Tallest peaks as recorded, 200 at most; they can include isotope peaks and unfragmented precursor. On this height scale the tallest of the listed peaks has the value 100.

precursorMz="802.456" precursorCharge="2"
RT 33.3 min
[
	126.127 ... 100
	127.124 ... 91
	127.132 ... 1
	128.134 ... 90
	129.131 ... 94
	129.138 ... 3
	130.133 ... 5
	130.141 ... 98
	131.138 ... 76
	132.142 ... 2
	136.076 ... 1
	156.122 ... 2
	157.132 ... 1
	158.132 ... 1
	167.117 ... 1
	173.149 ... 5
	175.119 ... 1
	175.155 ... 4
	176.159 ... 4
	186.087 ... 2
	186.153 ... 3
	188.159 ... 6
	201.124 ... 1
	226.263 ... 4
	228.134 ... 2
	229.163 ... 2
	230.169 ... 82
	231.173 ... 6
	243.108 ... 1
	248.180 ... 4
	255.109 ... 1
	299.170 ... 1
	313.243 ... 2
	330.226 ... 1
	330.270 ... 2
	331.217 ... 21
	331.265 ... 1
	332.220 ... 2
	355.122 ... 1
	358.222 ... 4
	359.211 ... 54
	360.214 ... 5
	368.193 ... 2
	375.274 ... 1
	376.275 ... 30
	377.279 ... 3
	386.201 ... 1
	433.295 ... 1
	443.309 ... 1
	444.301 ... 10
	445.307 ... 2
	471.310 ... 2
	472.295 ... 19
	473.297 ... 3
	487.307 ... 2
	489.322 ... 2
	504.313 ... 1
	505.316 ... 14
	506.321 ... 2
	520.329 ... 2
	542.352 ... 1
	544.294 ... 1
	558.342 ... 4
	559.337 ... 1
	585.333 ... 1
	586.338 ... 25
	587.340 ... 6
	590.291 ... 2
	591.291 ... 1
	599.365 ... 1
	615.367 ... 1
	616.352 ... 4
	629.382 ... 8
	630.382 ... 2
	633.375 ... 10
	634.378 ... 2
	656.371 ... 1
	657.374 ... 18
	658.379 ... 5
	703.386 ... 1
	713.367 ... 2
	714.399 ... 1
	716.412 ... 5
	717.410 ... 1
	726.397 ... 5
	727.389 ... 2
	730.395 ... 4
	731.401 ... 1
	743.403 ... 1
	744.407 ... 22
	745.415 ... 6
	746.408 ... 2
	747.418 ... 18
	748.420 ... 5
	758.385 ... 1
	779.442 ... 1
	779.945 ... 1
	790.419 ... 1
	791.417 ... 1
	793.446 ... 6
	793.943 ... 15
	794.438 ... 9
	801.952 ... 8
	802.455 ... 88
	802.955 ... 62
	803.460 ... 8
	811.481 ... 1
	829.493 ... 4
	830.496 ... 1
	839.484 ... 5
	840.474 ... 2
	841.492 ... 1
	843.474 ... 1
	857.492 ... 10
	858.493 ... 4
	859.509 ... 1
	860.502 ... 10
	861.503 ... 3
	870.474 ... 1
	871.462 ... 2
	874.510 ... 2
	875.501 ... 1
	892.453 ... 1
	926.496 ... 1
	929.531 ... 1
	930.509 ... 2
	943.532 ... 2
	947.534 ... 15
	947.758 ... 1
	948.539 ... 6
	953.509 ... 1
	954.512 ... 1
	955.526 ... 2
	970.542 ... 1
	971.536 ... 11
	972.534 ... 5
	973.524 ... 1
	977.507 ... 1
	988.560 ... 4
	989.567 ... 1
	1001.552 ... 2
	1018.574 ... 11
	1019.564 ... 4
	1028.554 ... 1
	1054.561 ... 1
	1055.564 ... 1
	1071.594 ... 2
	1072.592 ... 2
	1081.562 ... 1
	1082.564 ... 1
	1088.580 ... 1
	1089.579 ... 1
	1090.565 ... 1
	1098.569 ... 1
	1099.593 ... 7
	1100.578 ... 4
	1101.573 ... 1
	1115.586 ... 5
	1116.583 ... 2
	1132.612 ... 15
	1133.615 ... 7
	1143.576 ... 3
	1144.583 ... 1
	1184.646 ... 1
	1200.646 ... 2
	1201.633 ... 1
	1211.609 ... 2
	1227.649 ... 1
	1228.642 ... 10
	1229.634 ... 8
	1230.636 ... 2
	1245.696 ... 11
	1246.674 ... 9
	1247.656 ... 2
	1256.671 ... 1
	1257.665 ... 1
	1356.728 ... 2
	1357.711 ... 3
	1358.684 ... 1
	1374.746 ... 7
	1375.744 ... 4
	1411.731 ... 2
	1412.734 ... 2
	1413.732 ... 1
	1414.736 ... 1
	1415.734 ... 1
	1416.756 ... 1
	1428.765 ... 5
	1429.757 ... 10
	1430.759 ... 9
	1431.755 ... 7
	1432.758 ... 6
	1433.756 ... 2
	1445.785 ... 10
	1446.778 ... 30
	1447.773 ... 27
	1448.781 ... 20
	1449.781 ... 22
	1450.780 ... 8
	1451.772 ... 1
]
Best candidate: (+229.16)-EINASLNQEK(+229.16)
Estimated confidence: 99%
Formula: C63[13C]8H120N16[15N]2O23; Calculated monoisotopic mass: 1602.8983 Da; Matched intensity: 79%; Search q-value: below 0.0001; Protein: Centromere protein F (CENPF, P49454); Taxon: Homo sapiens; Order taken from the database: none
Peak annotations:
| m/z | ion |
|---|---|
| 126.13 | reporter ion |
| 127.12 | reporter ion |
| 127.13 | reporter ion |
| 128.13 | reporter ion |
| 129.13 | reporter ion |
| 129.14 | reporter ion |
| 130.13 | reporter ion |
| 130.14 | reporter ion |
| 131.14 | reporter ion |
| 132.14 | reporter ion 13C |
| 186.09 | int. NA |
| 201.12 | int. SL |
| 228.13 | int. IN |
| 230.17 | intact tag |
| 231.17 | intact tag 13C |
| 243.11 | int. NQ |
| 299.17 | int. INA |
| 331.22 | a1 |
| 332.22 | a1 13C |
| 359.21 | b1 |
| 360.21 | b1 13C |
| 376.28 | y1 |
| 377.28 | y1 13C |
| 386.20 | int. INAS |
| 444.30 | a2 |
| 445.31 | a2 13C |
| 472.30 | b2 |
| 473.30 | b2 13C |
| 487.31 | y2-H2O |
| 505.32 | y2 |
| 506.32 | y2 13C |
| 558.34 | a3 |
| 586.34 | b3 |
| 587.34 | b3 13C |
| 615.37 | y3-H2O |
| 616.35 | y3-NH3 |
| 629.38 | a4 |
| 630.38 | a4 13C |
| 633.38 | y3 |
| 634.38 | y3 13C |
| 657.37 | b4 |
| 658.38 | b4 13C |
| 716.41 | a5 |
| 717.41 | a5 13C |
| 726.40 | b5-H2O |
| 730.40 | y4-NH3 |
| 731.40 | y4-NH3 13C |
| 744.41 | b5 |
| 745.42 | b5 13C |
| 747.42 | y4 |
| 748.42 | y4 13C |
| 793.45 | prec-H2O++ |
| 793.94 | prec-NH3++ |
| 794.44 | prec-NH3++ 13C |
| 802.46 | prec++ |
| 802.96 | prec++ 13C |
| 803.46 | prec++ 13C2 |
| 829.49 | a6 |
| 830.50 | a6 13C |
| 839.48 | b6-H2O |
| 843.47 | y5-NH3 |
| 857.49 | b6 |
| 858.49 | b6 13C |
| 860.50 | y5 |
| 861.50 | y5 13C |
| 929.53 | y6-H2O |
| 930.51 | y6-NH3 |
| 943.53 | a7 |
| 947.53 | y6 |
| 948.54 | y6 13C |
| 954.51 | b7-NH3 |
| 971.54 | b7 |
| 972.53 | b7 13C |
| 1001.55 | y7-NH3 |
| 1018.57 | y7 |
| 1071.59 | a8 |
| 1072.59 | a8 13C |
| 1082.56 | b8-NH3 |
| 1099.59 | b8 |
| 1115.59 | y8-NH3 |
| 1116.58 | y8-NH3 13C |
| 1132.61 | y8 |
| 1133.62 | y8 13C |
| 1200.65 | a9 |
| 1211.61 | b9-NH3 |
| 1228.64 | b9 |
| 1245.70 | y9 |

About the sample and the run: The specimen is from Homo sapiens. Conditions of this sample: strain: SaOS-2; material: osteosarcoma cells; tmt mix: MST4 overexpression and empty vector control, three replicates each. Protease: trypsin. The measurements used Orbitrap Fusion as the mass spectrometer and HCD for fragmentation.